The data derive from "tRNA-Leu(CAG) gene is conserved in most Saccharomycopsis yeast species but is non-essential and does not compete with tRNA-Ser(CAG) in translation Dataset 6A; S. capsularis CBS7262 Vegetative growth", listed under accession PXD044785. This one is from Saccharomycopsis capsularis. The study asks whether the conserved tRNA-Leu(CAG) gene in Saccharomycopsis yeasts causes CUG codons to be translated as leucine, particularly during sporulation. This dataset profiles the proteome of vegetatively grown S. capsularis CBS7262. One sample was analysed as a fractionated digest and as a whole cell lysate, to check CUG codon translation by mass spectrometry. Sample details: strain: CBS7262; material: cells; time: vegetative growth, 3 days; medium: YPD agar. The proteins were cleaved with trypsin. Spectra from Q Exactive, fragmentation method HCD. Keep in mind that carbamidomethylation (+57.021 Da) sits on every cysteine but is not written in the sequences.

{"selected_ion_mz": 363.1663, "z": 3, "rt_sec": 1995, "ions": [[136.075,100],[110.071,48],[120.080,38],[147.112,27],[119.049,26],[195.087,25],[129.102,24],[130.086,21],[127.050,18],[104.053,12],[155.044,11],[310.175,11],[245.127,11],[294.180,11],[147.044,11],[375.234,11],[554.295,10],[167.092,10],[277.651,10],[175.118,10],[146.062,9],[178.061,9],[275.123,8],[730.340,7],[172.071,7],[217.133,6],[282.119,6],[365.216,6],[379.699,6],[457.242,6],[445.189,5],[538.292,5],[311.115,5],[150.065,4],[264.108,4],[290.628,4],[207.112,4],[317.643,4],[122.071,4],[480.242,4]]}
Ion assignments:
  110.071 imm. H
  120.080 imm. F
  129.102 y1-H2O
  130.086 y1-NH3
  136.075 imm. Y
  147.112 y1
  167.092 internal GH-CO
  195.087 internal GH
  264.108 internal GHS-H2O
  282.119 internal GHS
  294.180 y2
  365.216 y3
  480.242 y4
  730.340 y6
Best match: YGHSYDAFK
Reliability: 0.99
Next best: none found
Modifications: none | Elemental formula: C51H66N12O15 | Precursor error: +0.0 ppm | Protein: Translation initiation factor eIF2 subunit alpha (DASC09_025790, A0AAV5QKV1) | Location: 138-146 | Order not fixed by the main ion series: Y1-H3, S4-Y5